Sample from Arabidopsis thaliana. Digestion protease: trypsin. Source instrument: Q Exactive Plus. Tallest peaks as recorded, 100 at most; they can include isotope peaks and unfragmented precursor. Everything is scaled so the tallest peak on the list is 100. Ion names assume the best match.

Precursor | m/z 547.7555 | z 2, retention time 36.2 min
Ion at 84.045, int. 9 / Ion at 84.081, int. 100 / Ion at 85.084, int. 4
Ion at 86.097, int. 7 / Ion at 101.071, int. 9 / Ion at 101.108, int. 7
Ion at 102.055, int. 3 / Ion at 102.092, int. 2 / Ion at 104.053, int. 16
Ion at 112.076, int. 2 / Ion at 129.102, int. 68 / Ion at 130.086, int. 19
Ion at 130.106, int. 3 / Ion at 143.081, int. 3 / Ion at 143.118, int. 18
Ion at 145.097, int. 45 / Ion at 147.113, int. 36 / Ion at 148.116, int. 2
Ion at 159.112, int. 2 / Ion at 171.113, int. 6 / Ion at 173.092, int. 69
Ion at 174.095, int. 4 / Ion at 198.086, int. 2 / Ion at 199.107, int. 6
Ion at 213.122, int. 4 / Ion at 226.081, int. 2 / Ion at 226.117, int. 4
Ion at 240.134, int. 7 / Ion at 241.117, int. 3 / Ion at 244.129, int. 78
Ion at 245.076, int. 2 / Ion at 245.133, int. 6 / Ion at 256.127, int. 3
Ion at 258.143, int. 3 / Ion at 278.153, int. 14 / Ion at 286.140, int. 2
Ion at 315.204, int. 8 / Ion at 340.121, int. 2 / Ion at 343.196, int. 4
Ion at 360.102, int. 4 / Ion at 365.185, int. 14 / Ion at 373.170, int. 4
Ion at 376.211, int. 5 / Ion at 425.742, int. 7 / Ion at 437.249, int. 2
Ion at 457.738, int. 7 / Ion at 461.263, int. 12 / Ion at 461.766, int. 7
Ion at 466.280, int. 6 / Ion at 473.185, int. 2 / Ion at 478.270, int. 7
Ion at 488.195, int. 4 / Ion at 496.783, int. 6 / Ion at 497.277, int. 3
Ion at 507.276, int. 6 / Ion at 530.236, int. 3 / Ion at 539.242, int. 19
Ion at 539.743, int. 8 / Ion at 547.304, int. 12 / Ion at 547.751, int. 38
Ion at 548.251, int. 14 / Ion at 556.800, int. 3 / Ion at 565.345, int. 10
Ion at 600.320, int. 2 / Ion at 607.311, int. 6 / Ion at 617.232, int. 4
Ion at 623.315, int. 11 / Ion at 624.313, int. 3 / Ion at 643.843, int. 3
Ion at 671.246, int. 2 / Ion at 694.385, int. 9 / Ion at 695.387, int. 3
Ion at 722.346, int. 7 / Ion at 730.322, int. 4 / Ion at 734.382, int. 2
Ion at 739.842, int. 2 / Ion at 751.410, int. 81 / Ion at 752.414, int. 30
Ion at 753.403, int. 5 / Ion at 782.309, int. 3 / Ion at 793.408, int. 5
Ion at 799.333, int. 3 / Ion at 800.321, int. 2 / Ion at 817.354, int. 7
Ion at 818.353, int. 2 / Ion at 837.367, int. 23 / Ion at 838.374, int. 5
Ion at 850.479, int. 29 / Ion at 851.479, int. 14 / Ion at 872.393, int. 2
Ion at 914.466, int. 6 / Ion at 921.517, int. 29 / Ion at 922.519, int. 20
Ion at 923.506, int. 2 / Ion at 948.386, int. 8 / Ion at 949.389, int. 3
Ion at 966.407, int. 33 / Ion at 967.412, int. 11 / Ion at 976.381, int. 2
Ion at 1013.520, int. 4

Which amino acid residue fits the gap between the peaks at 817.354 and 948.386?
The difference is 131.032, which corresponds to methionine (M), residue mass 131.040.

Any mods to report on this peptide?
No reportable modification.

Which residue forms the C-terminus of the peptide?
Lysine (K).

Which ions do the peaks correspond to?
ion	m/z
y1 +K	147.113
y2 +M	278.153
y3 +S	365.185
y4 +L	478.270
y5 +E	607.311
y6 +D	722.346
y7 +D	837.367
y8 +E	966.407
b2 +KE	258.143
b3 +D	373.170
b4 +D	488.195
b5 +E	617.232
b6 +L	730.322
b7 +S	817.354
b8 +M	948.386
y1-H2O	129.102
y1-NH3	130.086
b2-H2O	240.134
b2-NH3	241.117
b7-H2O	799.333
b7-NH3	800.321
a1	101.108
prec-NH3++	539.242
prec++	547.751
EDD internal	360.102
DDEL internal	473.185
Imm-E-H2O	84.045
Imm-K-NH3	84.081
Imm-L/I	86.097
Imm-E	102.055
Imm-M	104.053
Imm-K-NH3 iso1	85.084
y1-H2O iso1	130.106
y1 iso1	148.116
prec-NH3++ iso1	539.743
prec++ iso1	548.251
b7 iso1	818.353
y7 iso1	838.374
b8 iso1	949.389
y8 iso1	967.412

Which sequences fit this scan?
1) KEDDELSMK | confident, 99%
Probably co-isolated: TAAVGEVYRK [z=2] - b2 173.092, b3 244.129, b4 343.196, y4 565.345, y5 694.385, y6 751.410, y7 850.479, y8 921.517